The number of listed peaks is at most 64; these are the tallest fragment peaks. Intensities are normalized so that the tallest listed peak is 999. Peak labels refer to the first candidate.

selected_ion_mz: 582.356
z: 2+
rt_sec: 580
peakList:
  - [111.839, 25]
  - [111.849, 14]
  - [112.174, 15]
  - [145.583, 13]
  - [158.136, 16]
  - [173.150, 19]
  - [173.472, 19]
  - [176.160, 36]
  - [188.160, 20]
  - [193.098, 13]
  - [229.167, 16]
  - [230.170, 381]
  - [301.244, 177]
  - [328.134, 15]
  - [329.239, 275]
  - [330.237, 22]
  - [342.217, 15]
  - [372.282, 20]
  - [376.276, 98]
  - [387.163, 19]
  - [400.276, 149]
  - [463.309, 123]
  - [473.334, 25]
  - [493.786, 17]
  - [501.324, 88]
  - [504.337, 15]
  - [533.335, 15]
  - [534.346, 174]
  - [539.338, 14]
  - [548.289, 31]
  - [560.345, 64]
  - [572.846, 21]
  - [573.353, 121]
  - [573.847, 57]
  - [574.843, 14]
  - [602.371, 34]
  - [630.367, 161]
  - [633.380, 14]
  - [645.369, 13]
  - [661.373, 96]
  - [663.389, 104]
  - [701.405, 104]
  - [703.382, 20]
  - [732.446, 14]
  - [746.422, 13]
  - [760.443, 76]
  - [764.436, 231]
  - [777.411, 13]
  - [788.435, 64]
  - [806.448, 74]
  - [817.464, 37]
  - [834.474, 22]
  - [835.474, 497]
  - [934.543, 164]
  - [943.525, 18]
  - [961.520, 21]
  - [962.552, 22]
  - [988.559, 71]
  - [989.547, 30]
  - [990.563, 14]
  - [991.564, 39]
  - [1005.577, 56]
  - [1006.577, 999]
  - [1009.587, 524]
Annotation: 230.170 = whole tag | 301.244 = a1 | 329.239 = b1 | 372.282 = a2 | 376.276 = y1 | 400.276 = b2 | 463.309 = y2 | 473.334 = a3 | 501.324 = b3 | 534.346 = y3 | 573.353 = precursor-H2O^2 | 573.847 = precursor-NH3^2 | 602.371 = a4 | 630.367 = b4 | 663.389 = y4 | 701.405 = b5 | 746.422 = y5-H2O | 760.443 = a6 | 764.436 = y5 | 788.435 = b6 | 817.464 = y6-H2O | 835.474 = y6
Match: (tmt)-VATEASK(tmt)
Confidence: very high
Competing matches: none in contention
Modifications: a TMT 6/10/11-plex tag on the N-terminus and a TMT 6/10/11-plex tag on K7
Calculated monoisotopic mass: 1162.6963 Da
Explained intensity: 53%
Cleavages seen: 6 of 6
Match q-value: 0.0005
Neutral mass: 1162.697 Da

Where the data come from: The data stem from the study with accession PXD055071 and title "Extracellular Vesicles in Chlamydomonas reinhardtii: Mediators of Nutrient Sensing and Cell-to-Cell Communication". The sample was prepared from Chlamydomonas reinhardtii. Conditions of this sample: material: extracellular vesicles from culture medium. Cleaved with trypsin. Mass spectrometer Orbitrap Fusion, fragmentation HCD.